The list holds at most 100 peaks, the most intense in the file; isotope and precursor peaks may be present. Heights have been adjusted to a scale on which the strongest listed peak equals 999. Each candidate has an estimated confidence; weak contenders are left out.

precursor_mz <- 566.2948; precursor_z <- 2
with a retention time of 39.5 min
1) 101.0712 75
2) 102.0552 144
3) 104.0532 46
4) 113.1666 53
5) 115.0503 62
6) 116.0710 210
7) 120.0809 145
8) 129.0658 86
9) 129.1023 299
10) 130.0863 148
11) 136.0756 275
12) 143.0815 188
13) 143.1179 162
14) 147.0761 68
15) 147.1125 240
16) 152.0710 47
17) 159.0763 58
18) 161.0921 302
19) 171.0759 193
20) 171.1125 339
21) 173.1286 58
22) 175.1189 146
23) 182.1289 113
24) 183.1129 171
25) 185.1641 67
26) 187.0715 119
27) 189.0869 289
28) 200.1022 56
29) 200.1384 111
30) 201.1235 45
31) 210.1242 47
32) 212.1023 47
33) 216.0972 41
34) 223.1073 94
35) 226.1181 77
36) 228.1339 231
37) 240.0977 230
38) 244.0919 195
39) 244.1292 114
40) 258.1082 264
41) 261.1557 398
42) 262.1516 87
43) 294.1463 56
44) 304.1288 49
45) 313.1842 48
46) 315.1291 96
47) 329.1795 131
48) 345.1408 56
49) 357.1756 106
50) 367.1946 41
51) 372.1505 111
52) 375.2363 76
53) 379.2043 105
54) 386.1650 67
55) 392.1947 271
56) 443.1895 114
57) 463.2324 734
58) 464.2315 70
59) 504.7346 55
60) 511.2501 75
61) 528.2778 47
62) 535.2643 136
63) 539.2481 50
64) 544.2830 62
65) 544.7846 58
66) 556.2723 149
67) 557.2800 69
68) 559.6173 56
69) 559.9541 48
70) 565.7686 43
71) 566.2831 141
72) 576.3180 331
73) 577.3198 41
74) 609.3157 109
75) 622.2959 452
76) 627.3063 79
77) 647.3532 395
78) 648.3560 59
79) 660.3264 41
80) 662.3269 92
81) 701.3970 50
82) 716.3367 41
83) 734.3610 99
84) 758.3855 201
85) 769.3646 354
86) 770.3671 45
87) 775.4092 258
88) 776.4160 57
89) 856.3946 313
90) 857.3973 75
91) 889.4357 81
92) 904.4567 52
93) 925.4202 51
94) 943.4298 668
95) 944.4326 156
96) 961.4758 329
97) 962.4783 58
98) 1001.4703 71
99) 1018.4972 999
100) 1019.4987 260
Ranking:
1. IGGEQAIAMNK 0.99
Mods: none
Calculated mass: 1130.5754 Da
Mass error: -0.3 ppm
Bond coverage: 10 of 10
Precursor neutral mass: 1130.575 Da
Stretches of unproven order: none
Peak annotations: 147.1125 is y1+; 261.1557 is y2+; 392.1947 is y3+; 463.2324 is y4+; 576.3180 is y5+; 647.3532 is y6+; 775.4092 is y7+; 904.4567 is y8+; 961.4758 is y9+; 1018.4972 is y10+; 171.1125 is b2+; 228.1339 is b3+; 357.1756 is b4+; 556.2723 is b6+; 129.1023 is y1-H2O+; 130.0863 is y1-NH3+; 244.1292 is y2-NH3+; 758.3855 is y7-NH3+; 1001.4703 is y10-NH3+; 210.1242 is b3-H2O+; 539.2481 is b6-NH3+; 143.1179 is a2+; 200.1384 is a3+; 329.1795 is a4+; 528.2778 is a6+; 115.0503 is GG internal; 159.0763 is GE-CO internal; 187.0715 is GE internal; 200.1022 is QA internal; 240.0977 is EQ-H2O internal; 244.0919 is GGE internal; 258.1082 is EQ internal; 313.1842 is QAI internal; 315.1291 is GEQ internal; 372.1505 is GGEQ internal; 386.1650 is GEQA internal; 101.0712 is imm. Q; 102.0552 is imm. E; 104.0532 is imm. M; 464.2315 is y4+ isotope; 557.2800 is b6+ isotope; 577.3198 is y5+ isotope; 648.3560 is y6+ isotope; 776.4160 is y7+ isotope; 962.4783 is y9+ isotope; 1019.4987 is y10+ isotope

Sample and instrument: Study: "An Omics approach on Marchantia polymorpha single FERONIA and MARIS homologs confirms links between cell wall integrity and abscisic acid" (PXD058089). Sample source (organism): Marchantia polymorpha. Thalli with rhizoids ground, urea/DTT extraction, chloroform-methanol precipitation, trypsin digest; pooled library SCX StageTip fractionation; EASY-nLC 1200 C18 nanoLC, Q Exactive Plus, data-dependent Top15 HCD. Conditions of this sample: run type: fraction series; material: thallus with rhizoids; pooled conditions: Tak-1, Tak-2, Mpfer-1, Mpmri-1; extract: strong cation exchange fractionation; fraction: SCX fraction 5. Peptides were produced with trypsin as the protease. Fragmentation: HCD; instrument: Q Exactive Plus.